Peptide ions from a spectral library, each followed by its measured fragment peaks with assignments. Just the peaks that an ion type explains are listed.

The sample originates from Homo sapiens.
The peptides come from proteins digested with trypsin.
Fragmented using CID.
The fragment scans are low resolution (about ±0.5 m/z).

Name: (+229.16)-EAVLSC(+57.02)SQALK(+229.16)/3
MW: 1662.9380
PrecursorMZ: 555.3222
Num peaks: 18
376.3 42 y1
377.3 6 y1 isotope
388.4 2 y5++
468.3 3 y6++
489.2 46 y2
490.4 7 y2 isotope
529.2 7 b3
530.1 2 b3 isotope
543.7 16 b8-H2O++
560.4 6 y3
561.3 3 y3 isotope
588.4 100 b9++
642.4 10 b4
643.4 4 b4 isotope
645.0 37 b10++
711.4 14 b5-H2O
729.4 3 b5
889.5 3 b6
Confidence: 0.99